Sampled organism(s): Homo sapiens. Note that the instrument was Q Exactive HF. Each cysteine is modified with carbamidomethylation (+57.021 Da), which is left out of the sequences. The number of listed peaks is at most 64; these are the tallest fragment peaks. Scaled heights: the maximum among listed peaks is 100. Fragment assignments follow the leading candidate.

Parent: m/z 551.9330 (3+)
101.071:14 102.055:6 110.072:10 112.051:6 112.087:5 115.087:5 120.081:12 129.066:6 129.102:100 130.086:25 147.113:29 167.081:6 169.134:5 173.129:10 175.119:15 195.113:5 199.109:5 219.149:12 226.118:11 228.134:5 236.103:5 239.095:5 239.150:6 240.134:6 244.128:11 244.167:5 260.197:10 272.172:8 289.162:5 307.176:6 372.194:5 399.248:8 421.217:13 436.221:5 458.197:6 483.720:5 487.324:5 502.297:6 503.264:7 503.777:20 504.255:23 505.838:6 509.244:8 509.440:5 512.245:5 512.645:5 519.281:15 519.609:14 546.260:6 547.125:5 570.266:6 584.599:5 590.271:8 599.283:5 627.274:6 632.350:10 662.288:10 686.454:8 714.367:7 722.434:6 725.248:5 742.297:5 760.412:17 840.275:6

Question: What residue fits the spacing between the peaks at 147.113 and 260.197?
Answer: Delta = 113.084; match: leucine or isoleucine (L/I) (residue mass 113.084).

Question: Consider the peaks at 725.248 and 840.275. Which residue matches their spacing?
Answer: Measured gap 115.027 versus residue mass 115.027: a match to aspartate (D).

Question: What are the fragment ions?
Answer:
m/z 101.071: immonium Q
m/z 129.102: y1-18
m/z 130.086: y1-17
m/z 147.113: y1
m/z 226.118: b2-18
m/z 244.128: b2
m/z 244.167: y4^2+
m/z 260.197: y2
m/z 399.248: y7-17^2+
m/z 487.324: y4
m/z 512.245: b5-98
m/z 546.260: parent-17^3+
m/z 599.283: b11-98^2+
m/z 627.274: b6-98
m/z 686.454: y6
m/z 714.367: y13-98^2+
m/z 725.248: b6
m/z 742.297: b7-98
m/z 840.275: b7

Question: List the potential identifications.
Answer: KDS[+79.9663]AQDDQAKQVLK (secure, 99%)

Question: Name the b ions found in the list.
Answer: b2, b6 and b7.